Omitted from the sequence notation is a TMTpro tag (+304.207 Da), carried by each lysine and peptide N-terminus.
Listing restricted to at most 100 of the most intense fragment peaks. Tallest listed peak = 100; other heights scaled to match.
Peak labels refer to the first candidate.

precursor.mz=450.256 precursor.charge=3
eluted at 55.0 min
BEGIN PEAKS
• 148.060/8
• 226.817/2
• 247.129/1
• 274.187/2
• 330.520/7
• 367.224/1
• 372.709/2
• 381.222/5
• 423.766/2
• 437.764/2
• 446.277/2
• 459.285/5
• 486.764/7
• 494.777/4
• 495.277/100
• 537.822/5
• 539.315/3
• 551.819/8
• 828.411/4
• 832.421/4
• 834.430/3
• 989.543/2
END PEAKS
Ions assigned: 148.060: y1, 247.129: y2, 372.709: b3-17^2+, 381.222: b3^2+, 437.764: b4^2+, 486.764: b5-17^2+, 495.277: b5^2+, 551.819: b6^2+, 989.543: b5
Match: RYHLDIVE
ID confidence: 0.99
Modified residues: only the fixed ones; Monoisotopic mass: 1347.7471 Da; Explained intensity: 75%; Protein: RNA-binding protein KhpA (khpA, Q6ML95); Protein positions: 76-83; Taxon: Bdellovibrio bacteriovorus; Neutral mass: 1347.746 Da

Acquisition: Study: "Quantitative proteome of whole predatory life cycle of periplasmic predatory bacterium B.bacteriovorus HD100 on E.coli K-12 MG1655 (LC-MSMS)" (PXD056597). The analysed material came from Bdellovibrio bacteriovorus HD100. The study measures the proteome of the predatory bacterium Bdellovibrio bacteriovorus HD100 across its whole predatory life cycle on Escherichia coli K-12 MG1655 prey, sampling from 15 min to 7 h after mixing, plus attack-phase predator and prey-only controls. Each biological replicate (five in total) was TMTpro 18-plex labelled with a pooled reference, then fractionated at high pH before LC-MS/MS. Recorded for this sample: strain: HD100 and K-12 MG1655; material: cell pellet; genotype: wild type; medium: Ca/HEPES buffer. Peptides were generated by digestion with trypsin. Instrument = Orbitrap Fusion Lumos.